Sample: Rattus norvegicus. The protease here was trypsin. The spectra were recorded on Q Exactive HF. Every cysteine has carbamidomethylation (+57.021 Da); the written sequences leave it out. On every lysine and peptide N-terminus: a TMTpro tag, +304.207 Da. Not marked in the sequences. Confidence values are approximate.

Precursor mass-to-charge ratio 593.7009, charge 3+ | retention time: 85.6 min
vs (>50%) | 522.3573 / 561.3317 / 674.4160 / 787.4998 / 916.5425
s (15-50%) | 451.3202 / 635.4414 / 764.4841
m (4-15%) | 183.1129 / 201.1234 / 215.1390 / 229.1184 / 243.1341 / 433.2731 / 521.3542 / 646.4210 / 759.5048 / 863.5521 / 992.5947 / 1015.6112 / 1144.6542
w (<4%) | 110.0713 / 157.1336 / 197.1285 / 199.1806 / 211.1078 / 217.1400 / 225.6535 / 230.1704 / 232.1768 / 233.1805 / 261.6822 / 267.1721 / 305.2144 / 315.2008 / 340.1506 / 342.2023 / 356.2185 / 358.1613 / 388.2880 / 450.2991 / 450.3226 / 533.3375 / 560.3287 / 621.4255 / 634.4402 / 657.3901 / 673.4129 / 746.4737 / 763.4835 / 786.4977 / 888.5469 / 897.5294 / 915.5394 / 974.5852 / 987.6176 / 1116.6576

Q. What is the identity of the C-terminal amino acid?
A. K (lysine).

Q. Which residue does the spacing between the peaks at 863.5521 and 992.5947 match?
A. Peak-to-peak difference 129.0426; matches glutamate (E), residue mass 129.0426.

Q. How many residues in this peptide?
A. Residue count: 10.

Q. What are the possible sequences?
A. QQLIEVEIAK [near certain, 99%]

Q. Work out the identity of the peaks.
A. 201.1234 = int. EV-CO; 211.1078 = int. EV-H2O; 215.1390 = int. IE-CO; 229.1184 = int. EV; 243.1341 = int. IE; 261.6822 = y2++; 305.2144 = intact tag; 340.1506 = int. EVE-H2O; 342.2023 = int. IEV; 356.2185 = int. LIE; 358.1613 = int. EVE; 433.2731 = b1; 451.3202 = y1; 522.3573 = y2; 533.3375 = a2; 561.3317 = b2; 635.4414 = y3; 646.4210 = a3; 657.3901 = b3-NH3; 674.4160 = b3; 746.4737 = y4-H2O; 759.5048 = a4; 764.4841 = y4; 787.4998 = b4; 863.5521 = y5; 888.5469 = a5; 916.5425 = b5; 974.5852 = y6-H2O; 987.6176 = a6; 992.5947 = y6; 1015.6112 = b6; 1116.6576 = a7; 1144.6542 = b7